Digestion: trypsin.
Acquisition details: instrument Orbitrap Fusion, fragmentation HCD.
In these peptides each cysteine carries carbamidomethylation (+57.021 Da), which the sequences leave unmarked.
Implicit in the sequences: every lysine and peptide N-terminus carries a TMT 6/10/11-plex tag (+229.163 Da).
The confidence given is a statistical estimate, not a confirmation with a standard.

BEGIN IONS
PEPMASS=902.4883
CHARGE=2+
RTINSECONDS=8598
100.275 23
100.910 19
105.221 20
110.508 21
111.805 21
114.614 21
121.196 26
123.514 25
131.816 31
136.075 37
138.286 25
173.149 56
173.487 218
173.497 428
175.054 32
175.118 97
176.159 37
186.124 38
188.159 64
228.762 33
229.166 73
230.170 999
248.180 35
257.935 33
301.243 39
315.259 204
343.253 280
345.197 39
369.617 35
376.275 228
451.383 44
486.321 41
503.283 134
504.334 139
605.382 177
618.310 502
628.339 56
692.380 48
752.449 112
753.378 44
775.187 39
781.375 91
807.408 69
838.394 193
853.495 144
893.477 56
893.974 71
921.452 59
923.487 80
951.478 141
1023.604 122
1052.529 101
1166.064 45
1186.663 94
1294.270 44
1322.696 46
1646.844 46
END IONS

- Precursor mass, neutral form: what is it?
  Applying (m/z − 1.00728) × 2 yields 1802.962 Da.

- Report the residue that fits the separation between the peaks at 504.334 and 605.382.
  Peak-to-peak difference 101.048; matches threonine (T), residue mass 101.048.

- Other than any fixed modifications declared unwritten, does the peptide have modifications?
  Nope.

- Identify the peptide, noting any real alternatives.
  #1 ICDYGLTFTQK (firm, 99%)

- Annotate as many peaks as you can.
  [(230.170, "whole tag"), (618.310, "b3"), (343.253, "b1"), (376.275, "y1"), (315.259, "a1"), (838.394, "b5"), (605.382, "y3"), (853.495, "y5"), (951.478, "b6"), (504.334, "y2"), (503.283, "b2"), (1023.604, "y7"), (752.449, "y4"), (1052.529, "b7"), (1186.663, "y8"), (781.375, "b4"), (923.487, "a6"), (893.974, "precursor-NH3++"), (893.477, "precursor-H2O++"), (753.378, "a4"), (486.321, "y2-H2O"), (136.075, "imm Y")]

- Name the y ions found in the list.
  y1, y2, y3, y4, y5, y7 and y8.

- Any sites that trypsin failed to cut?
  No site was missed.

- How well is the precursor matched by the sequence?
  That is an error of -1.2 ppm, since the calculated m/z is 902.4894.

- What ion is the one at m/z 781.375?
  The m/z 781.375 peak is b4, meaning the first 4 residues (ICDY), charge 1+.